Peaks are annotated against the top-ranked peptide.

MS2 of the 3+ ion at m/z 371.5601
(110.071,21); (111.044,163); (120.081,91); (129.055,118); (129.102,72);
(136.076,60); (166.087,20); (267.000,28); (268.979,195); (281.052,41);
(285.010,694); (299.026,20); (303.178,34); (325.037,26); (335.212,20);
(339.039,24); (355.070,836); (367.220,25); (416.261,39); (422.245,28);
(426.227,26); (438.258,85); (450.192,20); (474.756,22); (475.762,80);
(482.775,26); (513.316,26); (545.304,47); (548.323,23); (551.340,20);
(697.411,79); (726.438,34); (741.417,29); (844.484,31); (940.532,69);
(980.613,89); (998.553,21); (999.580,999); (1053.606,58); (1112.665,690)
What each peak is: 416.261 is y3 +QRL | 545.304 is y4 +E | 697.411 is b6 | 367.220 is b3-NH3 | 438.258 is b4-NH3 | 551.340 is b5-NH3 | 482.775 is b8-NH3^2+ | 1112.665 is precursor
Ranked matches:
1) RRAALEQRL (strong, 90%)
Theoretical neutral mass: 1111.6574 Da
Precursor error: +0.9 ppm
Explained intensity: 20%
Protein: Nestin (NES, P48681)
Protein positions: 238-246
Observed mass: 1111.658 Da
Order taken from the database: R1-L5, Q7-L9

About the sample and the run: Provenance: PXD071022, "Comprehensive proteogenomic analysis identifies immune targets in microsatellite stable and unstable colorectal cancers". This one is from Homo sapiens. Recorded for this sample: material: primary tumor tissue (colon); clinical group: colorectal adenocarcinoma; extract: HLA class I peptides (W6/32 immunoprecipitation). A protease was not used on the sample before the peptides were measured. Acquired on Orbitrap Ascend.